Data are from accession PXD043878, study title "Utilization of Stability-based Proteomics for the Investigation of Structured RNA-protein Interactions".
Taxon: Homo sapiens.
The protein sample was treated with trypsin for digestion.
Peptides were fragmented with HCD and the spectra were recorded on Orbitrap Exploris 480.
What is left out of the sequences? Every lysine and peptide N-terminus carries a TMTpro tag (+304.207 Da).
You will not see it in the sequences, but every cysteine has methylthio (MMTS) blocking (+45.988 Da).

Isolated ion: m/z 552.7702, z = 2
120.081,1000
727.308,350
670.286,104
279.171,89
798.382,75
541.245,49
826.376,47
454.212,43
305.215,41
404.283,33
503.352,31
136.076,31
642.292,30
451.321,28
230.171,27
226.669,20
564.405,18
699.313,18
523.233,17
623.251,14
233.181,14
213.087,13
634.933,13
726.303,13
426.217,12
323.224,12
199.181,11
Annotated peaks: 279.171 is y2 +FL; 454.212 is b1 +C; 541.245 is b2 +S; 670.286 is b3 +E; 727.308 is b4 +G; 826.376 is b5 +V; 523.233 is b2-H2O; 426.217 is a1; 642.292 is a3; 699.313 is a4; 798.382 is a5; 120.081 is imm F; 305.215 is cleaved tag
Putative peptide: CSEGVFL
ID confidence: 0.95
Modified residues: only the fixed ones; Formula: C42[13C]7H78N8[15N]2O14S2; Calculated monoisotopic mass: 1103.5316 Da; Mass error: -5.2 ppm; Protein match: Splicing factor, proline- and glutamine-rich (SFPQ, P23246); Protein positions: 431-437; Protein's organism: Homo sapiens; Observed mass: 1103.526 Da; Cleavage: one end was not made by the enzyme; Order not fixed by the main ion series: F6-L7